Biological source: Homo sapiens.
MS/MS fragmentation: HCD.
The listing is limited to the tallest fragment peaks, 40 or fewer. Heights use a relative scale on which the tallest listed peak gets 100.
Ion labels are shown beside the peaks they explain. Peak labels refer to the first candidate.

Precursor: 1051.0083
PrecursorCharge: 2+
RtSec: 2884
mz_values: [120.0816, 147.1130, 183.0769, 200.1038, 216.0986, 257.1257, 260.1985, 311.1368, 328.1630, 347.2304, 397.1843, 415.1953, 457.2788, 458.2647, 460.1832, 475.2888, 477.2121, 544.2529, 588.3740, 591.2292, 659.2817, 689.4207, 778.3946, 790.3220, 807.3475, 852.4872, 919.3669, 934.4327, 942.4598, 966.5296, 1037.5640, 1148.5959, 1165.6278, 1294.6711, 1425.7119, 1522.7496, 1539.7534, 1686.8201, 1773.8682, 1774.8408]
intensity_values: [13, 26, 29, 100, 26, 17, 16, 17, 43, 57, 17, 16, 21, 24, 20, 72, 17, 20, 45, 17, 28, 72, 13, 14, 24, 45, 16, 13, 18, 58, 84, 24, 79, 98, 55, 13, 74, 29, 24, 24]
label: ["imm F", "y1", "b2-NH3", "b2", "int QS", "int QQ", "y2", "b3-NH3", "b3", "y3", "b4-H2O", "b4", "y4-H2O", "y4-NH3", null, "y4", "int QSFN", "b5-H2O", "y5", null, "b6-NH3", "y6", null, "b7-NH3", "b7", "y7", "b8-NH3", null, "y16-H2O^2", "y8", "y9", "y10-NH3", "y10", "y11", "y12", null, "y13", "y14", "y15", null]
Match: AQQSFNMEQANYTIQSLK
Estimated probability: 0.99
Could also be: none
Mass error: +3.5 ppm; Protein match: Charged multivesicular body protein 5 (CHMP5, Q9NZZ3); Protein positions: 83-100; Precursor neutral mass: 2100.002 Da